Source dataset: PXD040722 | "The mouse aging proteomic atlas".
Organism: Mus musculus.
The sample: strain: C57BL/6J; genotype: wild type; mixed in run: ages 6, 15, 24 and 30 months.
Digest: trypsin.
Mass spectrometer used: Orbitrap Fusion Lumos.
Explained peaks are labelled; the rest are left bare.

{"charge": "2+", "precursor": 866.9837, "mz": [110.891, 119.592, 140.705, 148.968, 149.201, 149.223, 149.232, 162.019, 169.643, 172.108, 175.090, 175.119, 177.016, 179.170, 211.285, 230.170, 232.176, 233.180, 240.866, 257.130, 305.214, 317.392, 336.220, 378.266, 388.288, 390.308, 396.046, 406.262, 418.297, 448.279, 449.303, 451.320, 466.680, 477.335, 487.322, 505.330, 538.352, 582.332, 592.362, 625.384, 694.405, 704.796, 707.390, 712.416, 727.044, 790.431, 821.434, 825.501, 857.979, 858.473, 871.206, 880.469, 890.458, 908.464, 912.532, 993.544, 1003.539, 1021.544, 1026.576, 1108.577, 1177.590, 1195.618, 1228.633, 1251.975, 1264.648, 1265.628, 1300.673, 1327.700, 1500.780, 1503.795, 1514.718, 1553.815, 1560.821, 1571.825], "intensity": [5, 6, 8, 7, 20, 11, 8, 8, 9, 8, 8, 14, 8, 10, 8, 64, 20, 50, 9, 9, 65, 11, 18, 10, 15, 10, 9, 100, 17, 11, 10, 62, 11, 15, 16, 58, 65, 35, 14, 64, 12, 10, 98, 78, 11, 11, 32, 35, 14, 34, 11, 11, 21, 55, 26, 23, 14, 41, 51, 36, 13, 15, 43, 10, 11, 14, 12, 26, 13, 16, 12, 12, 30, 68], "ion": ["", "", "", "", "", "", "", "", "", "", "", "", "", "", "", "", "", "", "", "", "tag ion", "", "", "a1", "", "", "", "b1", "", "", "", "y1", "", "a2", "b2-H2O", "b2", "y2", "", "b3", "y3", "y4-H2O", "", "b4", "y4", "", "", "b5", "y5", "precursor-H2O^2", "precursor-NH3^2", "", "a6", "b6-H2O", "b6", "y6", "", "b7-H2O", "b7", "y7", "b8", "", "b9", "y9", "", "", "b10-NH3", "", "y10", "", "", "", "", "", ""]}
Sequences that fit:
* [TMTpro]-TVSDNSLSSSK[TMTpro] - 99%
Chemical formula: C60[13C]14H127N15[15N]4O27
Matched intensity: 62%
Observed mass: 1731.953 Da
Stretches of unproven order: none